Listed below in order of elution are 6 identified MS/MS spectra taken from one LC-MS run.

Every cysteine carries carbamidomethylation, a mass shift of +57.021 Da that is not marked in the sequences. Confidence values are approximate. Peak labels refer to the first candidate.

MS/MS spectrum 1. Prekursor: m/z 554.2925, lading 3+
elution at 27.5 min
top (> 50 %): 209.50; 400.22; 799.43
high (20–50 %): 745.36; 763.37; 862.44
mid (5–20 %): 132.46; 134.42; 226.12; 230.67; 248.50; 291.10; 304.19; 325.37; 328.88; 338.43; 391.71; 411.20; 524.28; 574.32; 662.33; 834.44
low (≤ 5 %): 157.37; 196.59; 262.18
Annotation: 226.12 is int(PQ); 391.71 is y7-NH3^2; 400.22 is y7^2; 411.20 is int(PQAN); 524.28 is int(PQANI); 574.32 is y5; 662.33 is b6; 745.36 is b7-H2O; 763.37 is b7; 799.43 is y7; 834.44 is a8; 862.44 is b8
Putative peptide: TFRAGETVPQANIEK (90%)
Cleavages seen: 4 of 14 | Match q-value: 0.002 | Source protein: Elongation factor P (efp, Q55119) | Order not shown by the fragments: T1-E6, P9-Q10, A11-K15

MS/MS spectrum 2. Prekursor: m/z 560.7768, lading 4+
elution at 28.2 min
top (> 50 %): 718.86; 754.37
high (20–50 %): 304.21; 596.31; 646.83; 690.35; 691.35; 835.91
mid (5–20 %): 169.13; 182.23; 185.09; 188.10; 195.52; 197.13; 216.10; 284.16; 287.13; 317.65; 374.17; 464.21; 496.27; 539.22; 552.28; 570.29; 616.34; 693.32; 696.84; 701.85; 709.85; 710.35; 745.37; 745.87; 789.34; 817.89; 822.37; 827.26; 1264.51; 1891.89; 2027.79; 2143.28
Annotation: 169.13 is int(PV-CO); 185.09 is int(SP); 188.10 is a2; 197.13 is int(PV); 216.10 is b2; 284.16 is int(SPV); 287.13 is b3; 374.17 is b4; 496.27 is y10^2; 552.28 is b6-H2O; 570.29 is b6; 596.31 is y12^2; 646.83 is y13^2; 690.35 is y14^2; 709.85 is y15-H2O^2; 710.35 is y15-H2O^2 M+1; 718.86 is y15^2; 745.37 is y16-H2O^2; 754.37 is y16^2; 835.91 is y17^2
Putative peptide: NTASPVYAGSTAESLRGTSAGSR (90%)
Cleavages seen: 10 of 22 | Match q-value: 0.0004 | Source protein: Phycobilisome 32.1 kDa linker polypeptide, phycocyanin-associated, rod 2 (cpcC2, P73204) | Order not shown by the fragments: N1-T2, P5-V6, A12-E13, S14-R23

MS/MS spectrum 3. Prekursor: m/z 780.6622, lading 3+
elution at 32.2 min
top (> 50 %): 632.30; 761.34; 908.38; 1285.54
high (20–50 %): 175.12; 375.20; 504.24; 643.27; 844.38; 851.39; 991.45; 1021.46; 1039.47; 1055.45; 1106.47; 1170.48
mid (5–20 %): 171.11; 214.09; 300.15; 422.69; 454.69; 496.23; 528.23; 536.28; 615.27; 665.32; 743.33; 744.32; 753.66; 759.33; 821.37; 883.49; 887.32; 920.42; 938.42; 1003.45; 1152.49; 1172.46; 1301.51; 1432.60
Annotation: 171.11 is b2; 175.12 is y1; 300.15 is b3; 375.20 is y3; 422.69 is y7-CH4SO^2; 454.69 is y7^2; 496.23 is y8-CH4SO^2; 504.24 is y4; 528.23 is y8^2; 536.28 is b5; 615.27 is y5-NH3; 632.30 is y5; 643.27 is b12^2; 665.32 is b6; 743.33 is y6-H2O; 759.33 is prec-CH4SO^3; 761.34 is y6; 844.38 is y7-CH4SO; 851.39 is b8; 908.38 is y7; 938.42 is b9; 991.45 is y8-CH4SO; 1021.46 is b10-H2O; 1039.47 is b10; 1055.45 is y8; 1106.47 is y9-CH4SO; 1170.48 is y9; 1285.54 is b12; 1301.51 is y10; 1432.60 is b13
Putative peptide: LGEVHEGESTMDFM(+15.99)EQEAER (99%)
Cleavages seen: 15 of 19 | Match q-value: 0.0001 | Source protein: Elongation factor G 1 (fusA, P28371) | Order not shown by the fragments: L1-G2, V4-H5, G7-E8, A18-E19

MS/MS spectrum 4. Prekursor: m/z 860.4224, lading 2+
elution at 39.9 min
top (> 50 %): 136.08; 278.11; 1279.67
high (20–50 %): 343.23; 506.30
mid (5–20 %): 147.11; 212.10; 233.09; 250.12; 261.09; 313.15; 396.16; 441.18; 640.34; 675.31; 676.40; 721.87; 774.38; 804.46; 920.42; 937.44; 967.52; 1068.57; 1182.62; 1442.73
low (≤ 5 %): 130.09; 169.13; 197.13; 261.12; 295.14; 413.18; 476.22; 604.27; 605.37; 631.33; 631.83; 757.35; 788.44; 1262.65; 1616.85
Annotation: 130.09 is y1-NH3; 136.08 is imm Y; 147.11 is y1; 169.13 is int(PV-CO); 197.13 is int(PV); 212.10 is int(PN); 250.12 is a2; 261.09 is b2-NH3; 261.12 is int(YP); 278.11 is b2; 295.14 is int(PNT-H2O); 313.15 is int(PNT); 343.23 is y3; 413.18 is a3; 441.18 is b3; 476.22 is int(YPNT); 506.30 is y4; 604.27 is int(PNTYQ); 605.37 is y5; 631.33 is y11-H2O^2; 631.83 is y11-NH3^2; 640.34 is y11^2; 675.31 is int(PNTYQA); 676.40 is y6; 721.87 is y12^2; 804.46 is y7; 967.52 is y8; 1068.57 is y9; 1182.62 is y10; 1262.65 is y11-NH3; 1279.67 is y11; 1442.73 is y12
Putative peptide: YNYPNTYQAVYPVK (99%)
Cleavages seen: 11 of 13 | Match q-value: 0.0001 | Source protein: Biosynthetic arginine decarboxylase 2 (speA2, P72587) | Order not shown by the fragments: Y1-N2, P12-V13

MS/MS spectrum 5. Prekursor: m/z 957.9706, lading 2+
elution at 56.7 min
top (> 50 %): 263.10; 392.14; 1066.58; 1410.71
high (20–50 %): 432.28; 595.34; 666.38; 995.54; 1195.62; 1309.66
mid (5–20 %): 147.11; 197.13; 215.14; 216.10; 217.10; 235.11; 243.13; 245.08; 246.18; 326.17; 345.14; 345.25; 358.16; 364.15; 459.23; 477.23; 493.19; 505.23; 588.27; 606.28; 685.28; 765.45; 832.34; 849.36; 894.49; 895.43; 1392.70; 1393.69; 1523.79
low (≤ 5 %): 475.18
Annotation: 147.11 is y1; 197.13 is int(IT-H2O); 215.14 is int(IT); 216.10 is int(TN); 235.11 is a2; 243.13 is int(EI); 245.08 is int(DE); 246.18 is y2; 263.10 is b2; 345.14 is int(TNE); 345.25 is y3; 358.16 is int(DEI); 364.15 is a3; 392.14 is b3; 432.28 is y4; 477.23 is a4; 505.23 is b4; 588.27 is b5-H2O; 595.34 is y5; 606.28 is b5; 666.38 is y6; 765.45 is y7; 832.34 is b7-NH3; 849.36 is b7; 894.49 is y8; 995.54 is y9; 1066.58 is y10; 1195.62 is y11; 1309.66 is y12; 1392.70 is y13-H2O; 1393.69 is y13-NH3; 1410.71 is y13; 1523.79 is y14
Putative peptide: FDEITNEATEVAYSVVK (99%)
Cleavages seen: 15 of 16 | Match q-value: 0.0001 | Source protein: Chaperone protein DnaK2 (dnaK2, P22358) | Order not shown by the fragments: F1-D2

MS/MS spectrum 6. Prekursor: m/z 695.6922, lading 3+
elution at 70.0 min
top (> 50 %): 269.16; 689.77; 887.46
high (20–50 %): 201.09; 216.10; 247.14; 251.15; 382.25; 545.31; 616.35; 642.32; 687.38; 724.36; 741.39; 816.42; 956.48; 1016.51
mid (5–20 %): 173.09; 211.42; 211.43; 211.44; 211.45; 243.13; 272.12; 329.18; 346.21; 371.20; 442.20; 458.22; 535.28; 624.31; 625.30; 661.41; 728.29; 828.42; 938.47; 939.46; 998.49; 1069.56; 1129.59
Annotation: 173.09 is int(EA-CO); 201.09 is int(EA); 216.10 is int(QS); 243.13 is int(LE); 251.15 is y2-H2O; 269.16 is y2; 272.12 is int(AEA); 329.18 is int(QSL); 382.25 is y3; 442.20 is b5; 458.22 is int(SQLE); 545.31 is y4; 616.35 is y5; 624.31 is b7-H2O; 625.30 is b7-NH3; 642.32 is b7; 687.38 is y6; 724.36 is b8-NH3; 741.39 is b8; 816.42 is y7; 828.42 is b9; 887.46 is y8; 938.47 is b10-H2O; 939.46 is b10-NH3; 956.48 is b10; 998.49 is y9-H2O; 1016.51 is y9; 1069.56 is b11; 1129.59 is y10
Putative peptide: AAGNQSLVSQLEAEAAYLHL (99%)
Cleavages seen: 13 of 19 | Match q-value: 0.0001 | Source protein: Ssr0692 protein (ssr0692, P74791) | Order not shown by the fragments: A1-Q5, S6-L7, H19-L20

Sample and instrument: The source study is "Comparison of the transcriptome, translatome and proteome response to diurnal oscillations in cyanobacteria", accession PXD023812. This one is from Synechocystis sp. PCC 6803 substr. GT-I. Experimental condition: strain: PCC 6803 substrain GT-I; material: cells; medium: BG-11; setting: turbidostat photobioreactor, artificial day-night light regime, 7% CO2. Digestion was done with trypsin. Data were collected with HCD fragmentation on Q Exactive HF.